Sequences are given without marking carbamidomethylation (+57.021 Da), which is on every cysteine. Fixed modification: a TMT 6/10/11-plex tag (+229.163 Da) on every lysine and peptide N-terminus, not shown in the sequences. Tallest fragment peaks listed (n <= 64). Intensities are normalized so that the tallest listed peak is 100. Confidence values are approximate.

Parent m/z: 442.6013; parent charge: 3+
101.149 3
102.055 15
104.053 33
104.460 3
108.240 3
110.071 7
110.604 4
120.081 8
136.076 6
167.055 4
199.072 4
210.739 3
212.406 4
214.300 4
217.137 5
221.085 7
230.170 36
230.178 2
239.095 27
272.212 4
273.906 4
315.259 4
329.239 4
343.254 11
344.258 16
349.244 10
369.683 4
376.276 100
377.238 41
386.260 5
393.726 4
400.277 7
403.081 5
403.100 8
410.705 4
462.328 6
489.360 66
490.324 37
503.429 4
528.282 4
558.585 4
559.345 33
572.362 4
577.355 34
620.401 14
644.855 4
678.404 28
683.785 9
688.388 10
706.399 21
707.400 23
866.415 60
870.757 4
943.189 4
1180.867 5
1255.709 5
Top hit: FLSEMLK (98%)
Modifications: only the fixed ones
Calculated mass: 1324.7830 Da
Precursor mass error: -0.7 ppm
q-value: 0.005
Protein's organism: Homo sapiens
Order not shown by the fragments: none
Peaks accounted for:
  376.28 y(1)+
  489.36 y(2)+
  377.24 b(1)+
  490.32 b(2)+
  230.17 intact tag
  577.36 b(3)+
  559.35 b(3)-H2O+
  104.05 imm. M
  678.40 a(4)+
  706.40 b(4)+
  102.06 imm. E
  620.40 y(3)+
  349.24 a(1)+
  688.39 b(4)-H2O+
  120.08 imm. F
  462.33 a(2)+

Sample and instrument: Sample from Homo sapiens. Sample conditions: material: esophageal biopsy; multiplexed: Barrett's esophagus, paired adjacent normal and non-Barrett's control biopsies. The proteins underwent trypsin digestion. The measurements were made on Q Exactive HF-X. Fragment m/z values are singly charged equivalents where a charge could be assigned, and as recorded otherwise.